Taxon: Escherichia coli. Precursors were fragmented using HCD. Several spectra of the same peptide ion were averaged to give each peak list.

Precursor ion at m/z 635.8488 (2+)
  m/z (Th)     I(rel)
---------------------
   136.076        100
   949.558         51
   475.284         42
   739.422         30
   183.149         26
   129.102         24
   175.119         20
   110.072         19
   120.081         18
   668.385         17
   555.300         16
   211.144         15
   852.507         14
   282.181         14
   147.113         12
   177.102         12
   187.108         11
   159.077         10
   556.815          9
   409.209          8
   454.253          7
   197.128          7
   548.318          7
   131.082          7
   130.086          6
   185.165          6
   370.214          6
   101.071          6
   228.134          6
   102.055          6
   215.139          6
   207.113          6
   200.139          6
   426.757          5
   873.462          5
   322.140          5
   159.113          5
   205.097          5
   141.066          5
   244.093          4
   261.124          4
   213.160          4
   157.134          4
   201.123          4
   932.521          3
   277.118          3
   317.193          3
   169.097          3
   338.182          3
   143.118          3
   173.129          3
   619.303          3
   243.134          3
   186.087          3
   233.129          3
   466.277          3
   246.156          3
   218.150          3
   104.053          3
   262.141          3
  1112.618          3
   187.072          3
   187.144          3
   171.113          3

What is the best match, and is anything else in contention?
SAYPLALTHAAR [very high, 99%]

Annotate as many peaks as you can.
m/z 110.072: Imm-H
m/z 131.082: a2
m/z 136.076: Imm-Y
m/z 141.066: b2-H2O
m/z 159.077: b2
m/z 175.119: y1
m/z 183.149: int(PL-CO)
m/z 187.144: int(LT-CO)
m/z 197.128: int(LT-H2O)
m/z 211.144: int(PL)
m/z 215.139: int(LT)
m/z 233.129: int(YP-CO)
m/z 246.156: y2
m/z 261.124: int(YP)
m/z 282.181: int(PLA)
m/z 317.193: y3
m/z 322.140: b3
m/z 370.214: y7++
m/z 426.757: y8++
m/z 454.253: y4
m/z 466.277: y9-H2O++
m/z 475.284: y9++
m/z 555.300: y5
m/z 556.815: y10++
m/z 668.385: y6
m/z 739.422: y7
m/z 852.507: y8
m/z 949.558: y9
m/z 1112.618: y10

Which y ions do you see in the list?
y1, y2, y3, y4, y5, y6, y7, y8, y9 and y10.

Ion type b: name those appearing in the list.
b2 and b3.